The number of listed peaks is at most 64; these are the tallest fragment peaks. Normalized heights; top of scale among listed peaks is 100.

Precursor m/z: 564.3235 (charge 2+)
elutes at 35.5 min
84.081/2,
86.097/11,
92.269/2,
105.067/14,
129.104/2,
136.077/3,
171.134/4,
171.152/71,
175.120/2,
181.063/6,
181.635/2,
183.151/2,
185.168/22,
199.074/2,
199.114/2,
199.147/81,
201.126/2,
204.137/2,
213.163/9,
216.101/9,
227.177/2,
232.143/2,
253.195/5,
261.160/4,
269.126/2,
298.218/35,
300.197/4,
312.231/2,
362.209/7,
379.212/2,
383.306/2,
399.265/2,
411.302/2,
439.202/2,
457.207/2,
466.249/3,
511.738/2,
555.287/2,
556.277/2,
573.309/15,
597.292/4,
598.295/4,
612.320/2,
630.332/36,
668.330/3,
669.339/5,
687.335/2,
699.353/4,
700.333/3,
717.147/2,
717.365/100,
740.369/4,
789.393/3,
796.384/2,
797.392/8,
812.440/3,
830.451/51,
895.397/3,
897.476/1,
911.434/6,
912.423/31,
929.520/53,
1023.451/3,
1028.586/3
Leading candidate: VVVISGPNTGGK (prob. 99%)
PTMs: none
Formula: C49H86N14O16
Calculated mass: 1126.6346 Da
Error: -1.9 ppm
Backbone bonds with an ion: 9 of 11
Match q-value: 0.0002
Observed mass: 1126.632 Da
Fragment matches: 717.37 (y8) | 199.15 (b2) | 171.15 (a2) | 929.52 (y10) | 830.45 (y9) | 630.33 (y7) | 298.22 (b3) | 185.17 (int. VI-CO) | 573.31 (y6) | 86.10 (imm. L/I) | 216.10 (int. NT) | 213.16 (int. VI) | 362.21 (y4) | 261.16 (y3) | 300.20 (int. VIS) | 699.35 (y8-H2O) | 812.44 (y9-H2O) | 1028.59 (y11) | 700.33 (y8-NH3) | 612.32 (y7-H2O) | 411.30 (b4) | 129.10 (y1-H2O) | 204.14 (y2) | 383.31 (a4) | 201.13 (int. IS) | 84.08 (imm. K-NH3) | 399.27 (int. VVIS) | 312.23 (int. VVI) | 556.28 (y6-NH3)

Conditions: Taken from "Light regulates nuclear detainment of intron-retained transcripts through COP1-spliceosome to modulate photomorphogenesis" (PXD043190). The sample is from Arabidopsis thaliana. The sample: genotype: DCS3 overexpression (HA tag); treatment: immunoprecipitation bait DCS3 (HA tag). The digesting enzyme was trypsin. MS2 spectra: HCD, acquired on Orbitrap Fusion.